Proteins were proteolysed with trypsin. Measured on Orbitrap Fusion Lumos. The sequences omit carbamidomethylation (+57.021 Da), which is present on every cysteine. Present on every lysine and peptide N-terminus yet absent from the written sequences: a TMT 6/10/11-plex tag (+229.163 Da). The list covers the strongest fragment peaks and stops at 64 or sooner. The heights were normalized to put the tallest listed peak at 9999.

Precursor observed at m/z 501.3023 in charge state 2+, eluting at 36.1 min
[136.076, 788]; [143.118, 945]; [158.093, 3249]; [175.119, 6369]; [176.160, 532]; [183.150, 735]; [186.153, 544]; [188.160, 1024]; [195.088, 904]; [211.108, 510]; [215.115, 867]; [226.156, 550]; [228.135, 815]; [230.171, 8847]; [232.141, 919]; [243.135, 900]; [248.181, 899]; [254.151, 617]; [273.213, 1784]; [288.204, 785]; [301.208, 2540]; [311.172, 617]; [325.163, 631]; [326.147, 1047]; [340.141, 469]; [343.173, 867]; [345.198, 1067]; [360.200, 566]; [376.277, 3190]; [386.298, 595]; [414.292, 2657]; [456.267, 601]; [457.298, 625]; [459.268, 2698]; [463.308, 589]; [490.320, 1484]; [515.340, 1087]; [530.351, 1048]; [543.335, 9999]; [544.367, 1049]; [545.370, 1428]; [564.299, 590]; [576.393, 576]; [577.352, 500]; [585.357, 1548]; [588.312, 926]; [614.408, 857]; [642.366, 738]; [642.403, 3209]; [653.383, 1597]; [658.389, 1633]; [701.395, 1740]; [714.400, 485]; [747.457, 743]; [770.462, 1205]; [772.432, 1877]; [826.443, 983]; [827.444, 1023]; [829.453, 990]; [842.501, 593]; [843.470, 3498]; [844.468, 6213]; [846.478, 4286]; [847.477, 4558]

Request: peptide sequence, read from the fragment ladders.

The precursor ion (m/z 501.3023, charge 2+) has a neutral mass of 1000.590 Da.

y fragments, read from the C-terminus, starting with one water and one proton (19.018):
y1 175.119: +156.101 = R
y2 232.141: +57.022 = G
y3 360.200: +128.059 = Q
y4 459.268: +99.068 = V
y5 588.312: +129.044 = E
y6 701.395: +113.083 = L/I
From: last y ion; to: whole peptide (MH+); difference: 300.20 = A with the terminal +229.16

b series, N-terminal residue first, counted from a proton (1.007):
b1 301.208: +300.201 = A with the terminal +229.16
b2 414.292: +113.084 = L/I
b3 543.335: +129.043 = E
b4 642.403: +99.068 = V
b5 770.462: +128.059 = Q
Subtracting water and the last b ion from MH+: 213.12 = a mass that would fit G + R, or N + V

The peptide assignment is ALEVQGR, for which the calculated mass is 1000.587 Da. Note that the steps do not separate L from I.

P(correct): 0.99
Peak annotations:
158.093 → y1-NH3+
175.119 → y1+
215.115 → y2-NH3+
230.171 → intact tag
232.141 → y2+
273.213 → a1+
301.208 → b1+
343.173 → y3-NH3+
360.200 → y3+
386.298 → a2+
414.292 → b2+
459.268 → y4+
515.340 → a3+
543.335 → b3+
588.312 → y5+
614.408 → a4+
642.403 → b4+
701.395 → y6+
770.462 → b5+